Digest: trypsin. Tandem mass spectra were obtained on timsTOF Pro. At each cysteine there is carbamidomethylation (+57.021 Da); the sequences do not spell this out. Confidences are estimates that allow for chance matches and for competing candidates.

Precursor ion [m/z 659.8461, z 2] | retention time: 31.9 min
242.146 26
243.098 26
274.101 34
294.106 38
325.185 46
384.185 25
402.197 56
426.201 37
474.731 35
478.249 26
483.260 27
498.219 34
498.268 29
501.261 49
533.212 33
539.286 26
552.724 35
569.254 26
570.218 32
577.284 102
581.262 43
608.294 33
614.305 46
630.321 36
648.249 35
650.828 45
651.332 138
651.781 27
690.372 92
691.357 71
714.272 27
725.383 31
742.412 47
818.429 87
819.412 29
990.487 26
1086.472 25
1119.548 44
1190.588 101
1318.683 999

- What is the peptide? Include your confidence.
  KASDVQLTEAEK
Est. probability: 99%
Not ruled out: none

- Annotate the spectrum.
  y5 577.28
y6 +L 690.37
y7 +Q 818.43
y10 +SDV 1119.55
y11 +A 1190.59
b4 402.20
b5 +V 501.26
b7 +QL 742.41
b4-H2O 384.19
b5-H2O 483.26
b7-NH3 725.38
b9-NH3^2 478.25
p-NH3^2 651.33
p 1318.68
int ASD 274.10